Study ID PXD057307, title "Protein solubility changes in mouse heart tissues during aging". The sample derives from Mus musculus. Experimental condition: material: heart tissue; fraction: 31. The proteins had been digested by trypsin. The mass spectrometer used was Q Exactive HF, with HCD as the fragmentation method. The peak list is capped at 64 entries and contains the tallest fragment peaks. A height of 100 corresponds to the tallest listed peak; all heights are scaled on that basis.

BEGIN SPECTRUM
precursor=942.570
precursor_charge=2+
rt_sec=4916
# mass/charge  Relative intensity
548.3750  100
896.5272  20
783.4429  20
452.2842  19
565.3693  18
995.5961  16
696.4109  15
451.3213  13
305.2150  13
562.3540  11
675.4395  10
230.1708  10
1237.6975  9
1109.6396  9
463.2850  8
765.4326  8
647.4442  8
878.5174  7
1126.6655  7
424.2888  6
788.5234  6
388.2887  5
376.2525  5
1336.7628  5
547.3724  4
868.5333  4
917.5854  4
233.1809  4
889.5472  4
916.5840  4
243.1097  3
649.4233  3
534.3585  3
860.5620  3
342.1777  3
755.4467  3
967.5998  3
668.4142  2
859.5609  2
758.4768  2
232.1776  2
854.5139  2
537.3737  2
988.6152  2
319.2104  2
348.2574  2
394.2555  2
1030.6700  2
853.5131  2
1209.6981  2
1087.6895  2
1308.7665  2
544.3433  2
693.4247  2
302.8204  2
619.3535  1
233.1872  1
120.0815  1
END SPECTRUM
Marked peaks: {"451.3213": "y1", "548.3750": "y2", "647.4442": "y3", "889.5472": "y5", "988.6152": "y6", "452.2842": "b1", "565.3693": "b2", "696.4109": "b3", "783.4429": "b4", "896.5272": "b5", "995.5961": "b6", "1109.6396": "b7", "1237.6975": "b8", "1336.7628": "b9", "758.4768": "y4-17", "765.4326": "b4-18", "878.5174": "b5-18", "424.2888": "a1", "537.3737": "a2", "668.4142": "a3", "755.4467": "a4", "868.5333": "a5", "967.5998": "a6", "1209.6981": "a8", "1308.7665": "a9", "243.1097": "int(NQ)", "342.1777": "int(VNQ)", "120.0815": "imm. F", "305.2150": "intact tag"}
Possible peptides:
- (+304.21)-FLMSLVNQVPK(+304.21)	0.99
PTMs: a TMTpro tag on the N-terminus and a TMTpro tag on K11
Formula: C75[13C]14H148N16[15N]4O21S
Calculated monoisotopic mass: 1883.1200 Da
Explained intensity: 74%
Backbone bonds with an ion: 10 of 10
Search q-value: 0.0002
From protein: Eukaryotic translation initiation factor 3 subunit F (Eif3f, Q9DCH4)
Location: 311-321
Organism: Mus musculus
Precursor neutral mass: 1883.125 Da
Order not fixed by the main ion series: none